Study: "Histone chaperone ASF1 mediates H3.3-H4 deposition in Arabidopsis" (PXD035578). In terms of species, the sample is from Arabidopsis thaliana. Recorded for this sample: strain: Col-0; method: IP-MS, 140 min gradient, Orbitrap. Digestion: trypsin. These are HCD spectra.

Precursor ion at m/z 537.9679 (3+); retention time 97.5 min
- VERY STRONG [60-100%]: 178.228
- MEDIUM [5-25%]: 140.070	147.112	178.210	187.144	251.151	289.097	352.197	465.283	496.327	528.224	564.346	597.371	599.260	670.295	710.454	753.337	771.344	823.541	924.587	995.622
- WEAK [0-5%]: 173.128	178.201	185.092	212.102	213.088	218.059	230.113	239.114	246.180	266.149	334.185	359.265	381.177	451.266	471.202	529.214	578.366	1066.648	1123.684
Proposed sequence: QTVC(+57.02)GAATLLTHLVK (almost certain, 99%)
Molecular formula: C70H122N20O21S | Monoisotopic mass: 1610.8814 Da | Precursor mass error: +0.3 ppm | Share of listed intensity explained: 57% | Backbone bonds with an ion: 12 of 14 | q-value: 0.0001 | Order taken from the database: Q1-T2, V3-C4
Peaks accounted for:
y6	710.454
y5	597.371
int(LTH)	352.197
y7	823.541
int(C(+57.02)GA)	289.097
y4	496.327
b6-H2O	599.260
y1	147.112
y8	924.587
int(LLTH)	465.283
b7-H2O	670.295
b5-H2O	528.224
b8-H2O	771.344
y9	995.622
int(HL)	251.151
int(THLV)	451.266
b4-H2O	471.202
int(TH)	239.114
int(C(+57.02)G)	218.059
b2-H2O	212.102
y11	1123.684
y2	246.180
y3	359.265
int(LTH-H2O)	334.185
y10	1066.648
b2	230.113
b2-NH3	213.088